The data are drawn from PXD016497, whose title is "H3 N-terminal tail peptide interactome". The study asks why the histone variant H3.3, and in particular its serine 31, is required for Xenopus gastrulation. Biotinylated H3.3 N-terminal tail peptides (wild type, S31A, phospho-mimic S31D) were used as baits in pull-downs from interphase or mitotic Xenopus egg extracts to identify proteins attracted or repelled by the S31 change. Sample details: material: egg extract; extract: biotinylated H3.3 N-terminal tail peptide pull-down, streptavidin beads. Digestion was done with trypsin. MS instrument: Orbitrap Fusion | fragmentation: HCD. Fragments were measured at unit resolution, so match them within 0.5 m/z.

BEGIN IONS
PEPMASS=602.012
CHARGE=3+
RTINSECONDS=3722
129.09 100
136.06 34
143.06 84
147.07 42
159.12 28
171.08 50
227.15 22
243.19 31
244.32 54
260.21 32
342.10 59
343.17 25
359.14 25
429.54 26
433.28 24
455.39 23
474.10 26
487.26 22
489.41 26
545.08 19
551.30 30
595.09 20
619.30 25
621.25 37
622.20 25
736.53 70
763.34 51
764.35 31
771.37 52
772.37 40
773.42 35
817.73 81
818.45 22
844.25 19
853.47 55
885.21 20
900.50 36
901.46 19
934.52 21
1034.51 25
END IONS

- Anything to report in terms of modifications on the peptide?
  No reportable modification.

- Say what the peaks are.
  147.07 = y1 +K, 260.21 = y2 +I, 359.14 = y3 +V, 487.26 = y4 +K, 771.37 = y7 +AVN, 900.50 = y8 +E, 817.73 = y14(2+), 853.47 = y15(2+) +A, 171.08 = b2 +VA, 129.09 = y1-18, 143.06 = a2, 901.46 = y8 13C

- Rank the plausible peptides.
  VATEKDFLEAVNKVIK (0.99)

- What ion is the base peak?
  At m/z 129.09: y1-18, corresponding to the last residue (K), charge 1+ after loss of water.

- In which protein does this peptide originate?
  26S proteasome regulatory subunit 7 (psmc2, P46472), residues 403 to 418 (not unique: other genes encoding it, 1).